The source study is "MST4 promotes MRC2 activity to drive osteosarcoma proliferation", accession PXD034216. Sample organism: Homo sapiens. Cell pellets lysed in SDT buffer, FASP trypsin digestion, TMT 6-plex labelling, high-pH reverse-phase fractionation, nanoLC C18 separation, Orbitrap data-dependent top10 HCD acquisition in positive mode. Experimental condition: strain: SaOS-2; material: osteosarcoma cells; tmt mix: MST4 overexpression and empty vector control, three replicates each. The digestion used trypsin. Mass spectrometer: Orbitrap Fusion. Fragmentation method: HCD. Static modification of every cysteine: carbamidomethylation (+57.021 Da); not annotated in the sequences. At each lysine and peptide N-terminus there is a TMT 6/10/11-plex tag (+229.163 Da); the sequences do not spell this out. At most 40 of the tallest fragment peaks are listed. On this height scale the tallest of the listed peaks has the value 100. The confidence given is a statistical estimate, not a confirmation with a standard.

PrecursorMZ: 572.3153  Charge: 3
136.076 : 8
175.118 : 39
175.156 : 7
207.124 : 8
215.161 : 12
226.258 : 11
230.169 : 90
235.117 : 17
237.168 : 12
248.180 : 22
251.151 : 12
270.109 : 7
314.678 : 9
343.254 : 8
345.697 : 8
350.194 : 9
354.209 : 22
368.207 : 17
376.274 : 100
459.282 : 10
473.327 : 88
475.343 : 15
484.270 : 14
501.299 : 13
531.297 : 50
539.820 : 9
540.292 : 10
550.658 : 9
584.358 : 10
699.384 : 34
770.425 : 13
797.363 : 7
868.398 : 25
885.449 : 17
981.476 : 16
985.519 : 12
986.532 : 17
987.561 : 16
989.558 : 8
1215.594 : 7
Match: ATEPAADTGAQPK (confident)
Theoretical neutral mass: 1713.9303 Da
Intensity explained: 51%
Cleavages seen: 6 of 12
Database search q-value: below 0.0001
From protein: Zinc finger CCCH domain-containing protein 4 (ZC3H4, Q9UPT8)
Residues: 1160-1172
Taxon: Homo sapiens
Precursor neutral mass: 1713.924 Da
Order not shown by the fragments: A1-E3, P4-A5, T8-Q11
Annotated peaks:
136.076 : 8 unknown
175.118 : 39 unknown
175.156 : 7 unknown
207.124 : 8 unknown
215.161 : 12 unknown
226.258 : 11 unknown
230.169 : 90 whole tag
235.117 : 17 unknown
237.168 : 12 y2++
248.180 : 22 unknown
251.151 : 12 unknown
270.109 : 7 unknown
314.678 : 9 unknown
343.254 : 8 unknown
345.697 : 8 unknown
350.194 : 9 unknown
354.209 : 22 unknown
368.207 : 17 unknown
376.274 : 100 y1
459.282 : 10 unknown
473.327 : 88 y2
475.343 : 15 unknown
484.270 : 14 unknown
501.299 : 13 unknown
531.297 : 50 b3
539.820 : 9 unknown
540.292 : 10 unknown
550.658 : 9 unknown
584.358 : 10 y3-NH3
699.384 : 34 b5
770.425 : 13 b6
797.363 : 7 unknown
868.398 : 25 unknown
885.449 : 17 b7
981.476 : 16 unknown
985.519 : 12 unknown
986.532 : 17 unknown
987.561 : 16 unknown
989.558 : 8 unknown
1215.594 : 7 unknown